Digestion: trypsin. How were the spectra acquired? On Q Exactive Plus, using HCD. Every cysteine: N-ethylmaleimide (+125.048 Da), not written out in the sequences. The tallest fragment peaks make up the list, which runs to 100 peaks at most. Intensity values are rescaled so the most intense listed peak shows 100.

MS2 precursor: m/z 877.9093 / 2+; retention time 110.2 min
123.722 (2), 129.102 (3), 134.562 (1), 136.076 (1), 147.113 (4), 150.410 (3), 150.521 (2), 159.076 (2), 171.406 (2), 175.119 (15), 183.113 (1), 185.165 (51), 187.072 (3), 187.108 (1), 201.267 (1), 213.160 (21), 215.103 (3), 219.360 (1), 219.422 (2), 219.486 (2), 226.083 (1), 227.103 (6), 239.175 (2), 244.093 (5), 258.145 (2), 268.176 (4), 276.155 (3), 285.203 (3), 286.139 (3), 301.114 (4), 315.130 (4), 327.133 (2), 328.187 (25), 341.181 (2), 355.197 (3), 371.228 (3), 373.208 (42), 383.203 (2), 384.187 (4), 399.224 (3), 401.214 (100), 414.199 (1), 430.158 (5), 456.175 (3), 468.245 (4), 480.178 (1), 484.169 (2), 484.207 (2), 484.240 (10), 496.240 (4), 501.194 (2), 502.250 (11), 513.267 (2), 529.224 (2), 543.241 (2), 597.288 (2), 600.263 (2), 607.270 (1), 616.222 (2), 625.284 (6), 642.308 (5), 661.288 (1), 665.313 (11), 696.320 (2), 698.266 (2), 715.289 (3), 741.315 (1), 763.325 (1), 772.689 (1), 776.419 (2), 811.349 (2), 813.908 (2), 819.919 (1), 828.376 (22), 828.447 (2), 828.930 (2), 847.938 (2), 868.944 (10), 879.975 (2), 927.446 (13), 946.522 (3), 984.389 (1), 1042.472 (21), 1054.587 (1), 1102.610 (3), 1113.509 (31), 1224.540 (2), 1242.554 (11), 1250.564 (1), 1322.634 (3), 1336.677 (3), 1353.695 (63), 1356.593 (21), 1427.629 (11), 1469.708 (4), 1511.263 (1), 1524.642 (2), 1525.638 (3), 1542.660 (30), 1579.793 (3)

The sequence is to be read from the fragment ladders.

A neutral mass of 1753.804 Da follows from the precursor at m/z 877.9093 with charge 2+.

Reading the y ions from the C-terminus, with water plus a proton (19.018) as the start:
y1 147.113: +128.095 = K
y2 276.155: +129.042 = E
y3 373.208: +97.053 = P
y4 502.250: +129.042 = E
y5 665.313: +163.063 = Y
y 1042.472: +377.159 = an unread stretch
y 1113.509: +71.037 = A
y 1242.554: +129.045 = E
y 1356.593: +114.039 = N
y 1427.629: +71.036 = A
y 1542.660: +115.031 = D
Between the last y ion and the whole peptide (MH+): 212.15 = a mass that would fit L/I + V

b-ion series, N-terminus onward, starting at 1.007 (a proton):
b2 213.160: +212.153 = a mass that would fit L/I + V
b3 328.187: +115.027 = D
b4 399.224: +71.037 = A
b5 513.267: +114.043 = N
b6 642.308: +129.041 = E
b 828.376: +186.068 = a mass that would fit W, or A + D, or E + G
b 927.446: +99.070 = V

b 828.376 plus y 1042.472 differs from the neutral mass plus two protons by 115.03 = D
b 927.446 plus y 665.313 differs from the neutral mass plus two protons by 163.06 = Y

These steps get as far as [gap 212.153]DANEADVYYEPEK, leaving the gaps open.

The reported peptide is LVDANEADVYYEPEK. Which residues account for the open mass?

- LV: calculated 212.152, observed 212.153
Calculated mass 1753.805 Da; observed 1753.804 Da.

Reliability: 0.99
Fragment assignments: 147.113 -> y1 | 276.155 -> y2 | 373.208 -> y3 | 502.250 -> y4 | 665.313 -> y5 | 1042.472 -> y8 | 1113.509 -> y9 | 1242.554 -> y10 | 1356.593 -> y11 | 1427.629 -> y12 | 1542.660 -> y13 | 213.160 -> b2 | 328.187 -> b3 | 399.224 -> b4 | 513.267 -> b5 | 642.308 -> b6 | 828.376 -> b8 | 927.446 -> b9 | 129.102 -> y1-H2O | 258.145 -> y2-H2O | 355.197 -> y3-H2O | 484.240 -> y4-H2O | 1224.540 -> y10-H2O | 1524.642 -> y13-H2O | 1525.638 -> y13-NH3 | 763.325 -> y13-NH3^2 | 496.240 -> b5-NH3 | 625.284 -> b6-NH3 | 696.320 -> b7-NH3 | 811.349 -> b8-NH3 | 185.165 -> a2 | 371.228 -> a4 | 159.076 -> DA-CO internal | 187.072 -> DA internal | 187.108 -> VD-CO internal | 215.103 -> VD internal | 226.083 -> NE-H2O internal | 227.103 -> EP internal | 244.093 -> NE internal | 286.139 -> VDA internal | 301.114 -> DAN internal | 315.130 -> ANE internal | 327.133 -> YY internal | 430.158 -> DANE internal | 456.175 -> YYE internal | 136.076 -> immonium Y